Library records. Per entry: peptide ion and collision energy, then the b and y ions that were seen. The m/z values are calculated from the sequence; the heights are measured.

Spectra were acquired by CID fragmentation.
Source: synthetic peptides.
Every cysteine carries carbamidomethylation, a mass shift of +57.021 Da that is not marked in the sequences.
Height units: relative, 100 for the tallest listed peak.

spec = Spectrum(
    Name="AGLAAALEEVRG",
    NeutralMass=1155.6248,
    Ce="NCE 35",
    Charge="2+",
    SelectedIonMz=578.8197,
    MZ=np.array([232.140, 242.150, 313.187, 331.209, 384.224, 422.730, 455.261, 458.248, 460.251, 514.790, 541.304, 543.301, 568.345, 589.294, 697.388, 702.378, 773.415, 826.430, 844.452, 915.489, 925.499]),
    i=np.array([11, 6, 9, 11, 16, 1, 27, 3, 21, 7, 100, 3, 19, 40, 13, 42, 39, 11, 30, 11, 16]),
    ion=["y2", "b3", "b4", "y3", "b5", "y8++", "b6", "y9++", "y4", "y10++", "b11++", "y11++", "b7", "y5", "b8", "y6", "y7", "b9", "y8", "y9", "b10"]
)

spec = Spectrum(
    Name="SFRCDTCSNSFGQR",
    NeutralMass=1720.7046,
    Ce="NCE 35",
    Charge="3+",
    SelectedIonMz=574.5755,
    MZ=np.array([175.119, 235.108, 254.137, 276.123, 297.653, 303.178, 333.637, 354.675, 360.199, 384.161, 391.209, 398.191, 464.176, 478.206, 507.267, 528.730, 551.240, 564.714, 586.243, 594.299, 608.229, 666.266, 681.764, 708.342, 710.274, 744.309, 767.314, 774.304, 795.374, 927.345, 955.405, 1014.377, 1128.420]),
    i=np.array([5, 3, 3, 2, 3, 6, 2, 6, 68, 21, 6, 6, 44, 13, 100, 15, 10, 63, 3, 66, 44, 21, 29, 37, 6, 18, 27, 13, 47, 16, 8, 6, 3]),
    ion=["y1", "b2", "y4++", "b4++", "y5++", "y2", "b5++", "y6++", "y3", "b6++", "b3", "y7++", "b7++", "y8++", "y4", "y9++", "b4", "b9++", "y10++", "y5", "b10++", "b5", "b11++", "y6", "b12++", "y12++", "b6", "b13++", "y7", "b7", "y8", "b8", "b9"]
)

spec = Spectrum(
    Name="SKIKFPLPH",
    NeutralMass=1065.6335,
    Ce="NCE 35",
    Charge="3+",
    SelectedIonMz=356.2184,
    MZ=np.array([156.077, 183.610, 216.134, 229.160, 232.137, 253.130, 302.694, 305.671, 329.218, 366.214, 369.719, 407.763, 426.261, 456.289, 457.313, 463.266, 490.308, 604.382, 610.335]),
    i=np.array([27, 5, 17, 5, 92, 44, 100, 41, 10, 7, 5, 6, 42, 7, 22, 78, 3, 10, 19]),
    ion=["y1", "y3++", "b2", "b4++", "y4++", "y2", "b5++", "y5++", "b3", "y3", "y6++", "b7++", "y7++", "b8++", "b4", "y4", "y8++", "b5", "y5"]
)

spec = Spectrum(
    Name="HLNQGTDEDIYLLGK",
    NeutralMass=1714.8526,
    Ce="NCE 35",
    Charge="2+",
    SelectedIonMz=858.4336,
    MZ=np.array([251.150, 317.218, 365.193, 411.242, 430.302, 475.763, 493.252, 505.712, 550.273, 562.254, 583.801, 593.366, 612.311, 643.786, 651.321, 676.341, 700.328, 706.450, 733.362, 756.870, 766.348, 785.381, 789.904, 821.477, 895.390, 950.519, 1010.417, 1065.546, 1123.501, 1166.594, 1223.615, 1286.565, 1351.674, 1399.649, 1465.717, 1512.733, 1569.754, 1578.801]),
    i=np.array([10, 21, 6, 8, 10, 4, 10, 2, 8, 6, 8, 19, 6, 10, 17, 10, 21, 54, 10, 19, 42, 12, 25, 27, 15, 38, 54, 17, 40, 10, 46, 44, 15, 46, 100, 31, 17, 8]),
    ion=["b2", "y3", "b3", "y7++", "y4", "y8++", "b4", "b9++", "b5", "b10++", "y10++", "y5", "y11++", "b11++", "b6", "y12++", "b12++", "y6", "y13++", "b13++", "b7", "b14++", "y14++", "y7", "b8", "y8", "b9", "y9", "b10", "y10", "y11", "b11", "y12", "b12", "y13", "b13", "b14", "y14"]
)

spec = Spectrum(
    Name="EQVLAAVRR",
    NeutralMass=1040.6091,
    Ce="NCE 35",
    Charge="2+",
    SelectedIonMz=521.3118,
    MZ=np.array([175.119, 258.108, 286.685, 331.220, 343.227, 357.177, 392.761, 430.288, 434.256, 456.791, 470.261, 501.326, 541.298, 572.363, 612.335, 685.447, 711.404, 784.515, 867.505, 912.574]),
    i=np.array([27, 16, 3, 3, 11, 11, 16, 6, 3, 100, 5, 14, 3, 17, 3, 17, 2, 8, 44, 3]),
    ion=["y1", "b2", "y5++", "y2", "y6++", "b3", "y7++", "y3", "b8++", "y8++", "b4", "y4", "b5", "y5", "b6", "y6", "b7", "y7", "b8", "y8"]
)

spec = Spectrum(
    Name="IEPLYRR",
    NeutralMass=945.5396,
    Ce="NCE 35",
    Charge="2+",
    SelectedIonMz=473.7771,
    MZ=np.array([175.119, 243.134, 352.714, 417.235, 453.271, 494.283, 607.367, 704.420, 772.435]),
    i=np.array([5, 3, 100, 5, 1, 2, 1, 8, 3]),
    ion=["y1", "b2", "y5++", "y6++", "b4", "y3", "y4", "y5", "b6"]
)

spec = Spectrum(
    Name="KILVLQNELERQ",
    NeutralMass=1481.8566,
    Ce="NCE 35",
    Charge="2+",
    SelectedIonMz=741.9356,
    MZ=np.array([242.186, 303.178, 355.270, 432.220, 454.339, 515.270, 545.304, 564.804, 567.423, 621.346, 668.901, 674.347, 677.888, 695.481, 788.390, 809.524, 916.448, 938.567, 1029.532, 1051.651, 1128.601, 1180.694, 1241.685, 1336.795, 1354.769]),
    i=np.array([4, 14, 8, 13, 18, 2, 17, 2, 21, 3, 100, 13, 17, 12, 49, 5, 61, 11, 99, 11, 47, 16, 55, 4, 15]),
    ion=["b2", "y2", "b3", "y3", "b4", "y8++", "y4", "y9++", "b5", "y10++", "b11++", "y5", "y11++", "b6", "y6", "b7", "y7", "b8", "y8", "b9", "y9", "b10", "y10", "b11", "y11"]
)

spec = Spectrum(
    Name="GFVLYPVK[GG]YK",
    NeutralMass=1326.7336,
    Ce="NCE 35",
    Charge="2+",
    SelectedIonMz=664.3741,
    MZ=np.array([205.097, 304.166, 310.176, 374.721, 417.250, 456.253, 512.795, 552.314, 562.329, 580.313, 591.321, 635.863, 651.382, 677.366, 748.435, 776.434, 911.499, 1018.572, 1024.583, 1123.651, 1181.635]),
    i=np.array([4, 25, 4, 3, 20, 4, 5, 21, 14, 37, 2, 36, 4, 2, 100, 2, 55, 4, 21, 1, 3]),
    ion=["b2", "b3", "y2", "y5++", "b4", "y6++", "y7++", "y3", "y8++", "b5", "b9++", "y9++", "y4", "b6", "y5", "b7", "y6", "b8", "y7", "y8", "b9"]
)

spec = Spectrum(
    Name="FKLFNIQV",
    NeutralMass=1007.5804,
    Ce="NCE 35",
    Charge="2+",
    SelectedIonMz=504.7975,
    MZ=np.array([246.145, 276.171, 359.229, 382.229, 389.255, 431.263, 446.258, 473.272, 536.323, 620.340, 650.366, 733.424, 763.450, 861.519, 891.509]),
    i=np.array([33, 54, 21, 12, 12, 11, 100, 69, 46, 14, 23, 60, 67, 1, 58]),
    ion=["y2", "b2", "y3", "b6++", "b3", "y7++", "b7++", "y4", "b4", "y5", "b5", "y6", "b6", "y7", "b7"]
)

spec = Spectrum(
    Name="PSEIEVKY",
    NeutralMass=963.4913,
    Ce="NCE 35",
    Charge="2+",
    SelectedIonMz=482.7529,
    MZ=np.array([182.081, 185.092, 269.647, 310.176, 314.135, 390.711, 392.216, 409.245, 427.219, 538.287, 556.261, 651.371, 655.330, 780.414, 783.425, 867.446]),
    i=np.array([43, 21, 1, 41, 27, 1, 37, 84, 30, 45, 83, 36, 100, 49, 61, 45]),
    ion=["y1", "b2", "y4++", "y2", "b3", "y6++", "b7++", "y3", "b4", "y4", "b5", "y5", "b6", "y6", "b7", "y7"]
)